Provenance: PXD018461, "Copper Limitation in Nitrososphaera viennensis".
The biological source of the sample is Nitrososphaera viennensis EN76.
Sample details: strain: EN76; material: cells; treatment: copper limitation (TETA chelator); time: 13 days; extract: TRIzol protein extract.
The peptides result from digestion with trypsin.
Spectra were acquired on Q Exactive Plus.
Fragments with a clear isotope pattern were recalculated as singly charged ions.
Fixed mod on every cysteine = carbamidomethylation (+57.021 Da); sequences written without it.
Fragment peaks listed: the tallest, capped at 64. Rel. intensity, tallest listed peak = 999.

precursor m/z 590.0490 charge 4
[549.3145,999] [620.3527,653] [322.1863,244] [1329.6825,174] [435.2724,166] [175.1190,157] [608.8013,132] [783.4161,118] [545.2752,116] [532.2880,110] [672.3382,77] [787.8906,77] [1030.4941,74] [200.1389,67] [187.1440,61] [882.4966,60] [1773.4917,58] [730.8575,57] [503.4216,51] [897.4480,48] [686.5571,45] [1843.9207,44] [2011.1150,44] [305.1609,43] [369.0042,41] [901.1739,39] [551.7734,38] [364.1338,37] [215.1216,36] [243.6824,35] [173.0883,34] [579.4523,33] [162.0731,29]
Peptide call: MKAVDPTTRSEIMNYANIFR
Match confidence: 99%
Other candidates: none close
Monoisotopic mass: 2356.1668 Da
Error: +0.1 ppm
Matched intensity: 79%
Protein match: Acetolactate synthase small subunit (ilvH, A0A060HPD7)
Position in protein: 95-114
Taxon: Nitrososphaera viennensis
Observed mass: 2356.167 Da
Order not fixed by the main ion series: M1-D5, P6-E11
Peak annotations:
[549.3145,999] [y4] [620.3527,653] [y5] [322.1863,244] [y2] [1329.6825,174] [b12] [435.2724,166] [y3] [175.1190,157] [y1] [608.8013,132] [b11^2] [783.4161,118] [y6] [545.2752,116] [b5] [532.2880,110] [y4-NH3] [672.3382,77] [?] [787.8906,77] [b14^2] [1030.4941,74] [?] [200.1389,67] [internal-KA] [187.1440,61] [?] [882.4966,60] [?] [1773.4917,58] [?] [730.8575,57] [b13^2] [503.4216,51] [?] [897.4480,48] [y7] [686.5571,45] [?] [1843.9207,44] [?] [2011.1150,44] [?] [305.1609,43] [y2-NH3] [369.0042,41] [?] [901.1739,39] [?] [551.7734,38] [?] [364.1338,37] [?] [215.1216,36] [?] [243.6824,35] [?] [173.0883,34] [?] [579.4523,33] [?] [162.0731,29] [?]